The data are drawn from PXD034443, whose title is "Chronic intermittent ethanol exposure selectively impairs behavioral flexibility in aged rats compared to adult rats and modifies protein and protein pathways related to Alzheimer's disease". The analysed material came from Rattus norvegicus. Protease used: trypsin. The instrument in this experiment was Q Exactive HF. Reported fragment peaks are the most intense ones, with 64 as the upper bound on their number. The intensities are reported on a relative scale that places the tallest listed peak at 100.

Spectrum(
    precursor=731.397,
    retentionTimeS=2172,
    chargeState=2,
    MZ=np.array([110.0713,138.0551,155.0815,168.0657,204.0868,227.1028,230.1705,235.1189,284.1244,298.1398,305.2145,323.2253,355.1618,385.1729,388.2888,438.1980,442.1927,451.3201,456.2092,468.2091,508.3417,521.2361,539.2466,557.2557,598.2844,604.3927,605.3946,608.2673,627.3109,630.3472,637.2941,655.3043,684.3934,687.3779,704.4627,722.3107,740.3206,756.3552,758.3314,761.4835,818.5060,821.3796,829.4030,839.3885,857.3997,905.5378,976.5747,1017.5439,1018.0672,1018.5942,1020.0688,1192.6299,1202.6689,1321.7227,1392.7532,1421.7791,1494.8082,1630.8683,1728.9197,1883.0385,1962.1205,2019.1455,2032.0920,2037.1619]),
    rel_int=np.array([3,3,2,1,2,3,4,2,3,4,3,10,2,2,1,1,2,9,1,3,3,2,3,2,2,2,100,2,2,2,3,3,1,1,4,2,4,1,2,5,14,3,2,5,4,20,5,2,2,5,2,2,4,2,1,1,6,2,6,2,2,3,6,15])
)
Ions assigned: 451.32 = y1 +K(tmtpro), 508.34 = y2 +G, 605.39 = y3 +P, 704.46 = y4 +V, 761.48 = y5 +G, 818.51 = y6 +G, 905.54 = y7 +S, 976.57 = y8 +A, 1202.67 = y10 +PE, 630.35 = y11++ +G, 557.26 = b6, 758.33 = b9 +SGG, 857.40 = b10 +V, 468.21 = b5-H2O, 539.25 = b6-H2O, 740.32 = b9-H2O, 839.39 = b10-H2O, 829.40 = a10, 155.08 = internal GP, 227.10 = internal PE, 284.12 = internal GPE, 298.14 = internal PEA, 355.16 = internal GPEA, 385.17 = internal TGPE, 442.19 = internal PEASG, 305.21 = tag ion
Match: TTGPEASGGVPGK(tmtpro)
Confidence in the match: 0.99
Modified residues: a TMTpro tag on K13; Elemental formula: C56[13C]7H105N15[15N]2O22; Calculated monoisotopic mass: 1460.7796 Da; Explained intensity: 66%; Bonds covered: 10 of 12; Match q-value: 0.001; Source protein: Copine-5 (Cpne5, A0A8I6A0U5); Residues: 165-177